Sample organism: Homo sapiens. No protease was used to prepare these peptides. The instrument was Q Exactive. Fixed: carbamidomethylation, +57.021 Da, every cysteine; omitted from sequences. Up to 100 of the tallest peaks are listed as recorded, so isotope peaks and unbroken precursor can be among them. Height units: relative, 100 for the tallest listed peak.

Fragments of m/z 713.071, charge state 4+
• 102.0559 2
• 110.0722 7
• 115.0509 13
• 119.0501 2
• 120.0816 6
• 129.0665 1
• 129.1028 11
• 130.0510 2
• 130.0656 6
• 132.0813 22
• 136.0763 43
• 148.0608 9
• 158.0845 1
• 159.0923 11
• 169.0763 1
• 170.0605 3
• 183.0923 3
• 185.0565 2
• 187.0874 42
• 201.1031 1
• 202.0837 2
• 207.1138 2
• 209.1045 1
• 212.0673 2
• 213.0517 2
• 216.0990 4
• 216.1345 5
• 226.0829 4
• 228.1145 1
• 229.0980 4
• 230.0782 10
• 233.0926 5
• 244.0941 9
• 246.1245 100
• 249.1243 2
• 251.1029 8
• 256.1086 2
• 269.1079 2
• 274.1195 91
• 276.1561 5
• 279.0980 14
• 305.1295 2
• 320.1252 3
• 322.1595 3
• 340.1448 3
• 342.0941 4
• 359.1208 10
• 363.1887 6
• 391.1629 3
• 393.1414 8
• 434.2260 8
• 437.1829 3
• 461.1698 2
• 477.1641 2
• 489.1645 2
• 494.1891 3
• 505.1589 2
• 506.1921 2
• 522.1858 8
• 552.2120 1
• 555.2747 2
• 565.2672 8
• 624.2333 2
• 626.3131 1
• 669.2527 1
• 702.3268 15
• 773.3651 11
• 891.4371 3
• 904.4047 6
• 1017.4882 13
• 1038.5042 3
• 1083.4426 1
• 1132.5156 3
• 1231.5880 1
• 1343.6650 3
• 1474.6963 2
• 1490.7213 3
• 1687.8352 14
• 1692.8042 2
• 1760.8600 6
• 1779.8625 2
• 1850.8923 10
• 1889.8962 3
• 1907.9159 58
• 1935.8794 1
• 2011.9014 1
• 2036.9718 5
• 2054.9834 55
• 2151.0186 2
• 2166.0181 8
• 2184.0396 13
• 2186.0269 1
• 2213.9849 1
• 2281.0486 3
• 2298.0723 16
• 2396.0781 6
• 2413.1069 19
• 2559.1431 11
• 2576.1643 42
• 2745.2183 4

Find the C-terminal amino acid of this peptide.
E, that is, glutamate.

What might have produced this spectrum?
SWYDNEFGYSNRVVDLMAHMASKE - 98%

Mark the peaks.
m/z 102.06: imm E
m/z 110.07: imm H
m/z 120.08: imm F
m/z 130.05: y1-H2O
m/z 136.08: imm Y
m/z 148.06: y1
m/z 159.09: imm W
m/z 202.08: internal SN
m/z 209.10: y4-NH3++
m/z 216.10: internal NE-CO
m/z 216.13: internal SK
m/z 226.08: internal NE-H2O
m/z 230.08: internal DN
m/z 233.09: internal YS-H2O
m/z 244.09: internal NE
m/z 246.12: a2
m/z 251.10: internal YS
m/z 256.11: b2-H2O
m/z 269.11: internal HM
m/z 274.12: b2
m/z 276.16: y2
m/z 279.10: internal YD
m/z 340.14: internal MAH
m/z 359.12: internal DNE
m/z 363.19: y3
m/z 391.16: internal NEF
m/z 393.14: internal YDN
m/z 434.23: y4
m/z 437.18: b3
m/z 506.19: internal DNEF
m/z 522.19: internal YDNE
m/z 552.21: b4
m/z 565.27: y5
m/z 702.33: y6
m/z 773.37: y7
m/z 904.40: y8
m/z 1017.49: y9
m/z 1132.52: y10
m/z 1231.59: y11
m/z 1687.84: y15
m/z 1850.89: y16
m/z 1889.90: y17-H2O
m/z 1907.92: y17
m/z 2036.97: y18-H2O
m/z 2054.98: y18
m/z 2166.02: y19-H2O
m/z 2184.04: y19
m/z 2281.05: y20-NH3
m/z 2298.07: y20
m/z 2396.08: y21-NH3
m/z 2413.11: y21
m/z 2559.14: y22-NH3
m/z 2576.16: y22
m/z 2745.22: y23-NH3

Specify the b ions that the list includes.
b2, b3 and b4.

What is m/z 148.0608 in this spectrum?
Identity of m/z 148.0608: y1 - the last residue (E), charge 1+.

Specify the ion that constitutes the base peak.
Ion: a2. m/z: 246.1245. Corresponds to the first 2 residues (SW), charge 1+, minus CO.

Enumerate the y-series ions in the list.
y1, y2, y3, y4, y5, y6, y7, y8, y9, y10, y11, y15, y16, y17, y18, y19, y20, y21 and y22.